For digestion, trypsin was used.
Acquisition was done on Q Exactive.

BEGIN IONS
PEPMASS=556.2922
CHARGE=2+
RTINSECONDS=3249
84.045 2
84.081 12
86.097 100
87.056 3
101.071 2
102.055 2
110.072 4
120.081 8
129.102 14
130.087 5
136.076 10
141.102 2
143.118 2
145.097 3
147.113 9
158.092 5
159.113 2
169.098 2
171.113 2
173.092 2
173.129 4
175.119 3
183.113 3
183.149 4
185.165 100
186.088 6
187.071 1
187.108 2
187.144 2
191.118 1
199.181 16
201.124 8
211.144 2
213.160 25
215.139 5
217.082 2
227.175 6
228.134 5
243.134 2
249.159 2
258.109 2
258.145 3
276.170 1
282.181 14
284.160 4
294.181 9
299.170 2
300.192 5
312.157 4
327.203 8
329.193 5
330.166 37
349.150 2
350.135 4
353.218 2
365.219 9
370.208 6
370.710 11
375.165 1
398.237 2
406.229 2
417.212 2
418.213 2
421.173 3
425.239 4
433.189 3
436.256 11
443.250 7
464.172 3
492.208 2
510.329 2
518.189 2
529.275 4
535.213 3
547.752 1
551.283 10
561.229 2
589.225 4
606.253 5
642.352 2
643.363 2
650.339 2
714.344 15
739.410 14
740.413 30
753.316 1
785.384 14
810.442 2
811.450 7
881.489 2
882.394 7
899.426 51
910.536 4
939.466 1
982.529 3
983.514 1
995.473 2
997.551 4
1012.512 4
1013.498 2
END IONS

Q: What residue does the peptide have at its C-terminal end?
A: K, lysine.

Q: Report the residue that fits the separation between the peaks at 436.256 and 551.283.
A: The distance between the peaks is 115.027, which fits the residue mass of aspartate (D), 115.027.

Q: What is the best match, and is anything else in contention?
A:
- VINAYDAAFK (confidence 0.99)

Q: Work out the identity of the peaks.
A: 84.081 is imm(K-NH3) | 86.097 is imm(L/I) | 87.056 is imm(N) | 120.081 is imm(F) | 129.102 is y1-H2O | 130.087 is y1-NH3 | 136.076 is imm(Y) | 147.113 is y1 | 158.092 is int. NA-CO | 185.165 is a2 | 186.088 is int. NA | 187.071 is int. DA | 213.160 is b2 | 228.134 is int. IN | 258.109 is int. DAA | 276.170 is y2-H2O | 294.181 is y2 | 299.170 is int. INA | 327.203 is b3 | 349.150 is int. NAY | 350.135 is int. AYD | 365.219 is y3 | 398.237 is b4 | 421.173 is int. AYDA | 436.256 is y4 | 551.283 is y5 | 714.344 is y6 | 785.384 is y7 | 882.394 is y8-NH3 | 899.426 is y8 | 1012.512 is y9
Another precursor seems to contribute: ISVAPLAEPGR/2 at m/z 555.32, with 175.119 is y1 | 201.124 is b2 | 300.192 is b3 | 329.193 is y3 | 529.275 is y5 | 739.410 is y7 | 810.442 is y8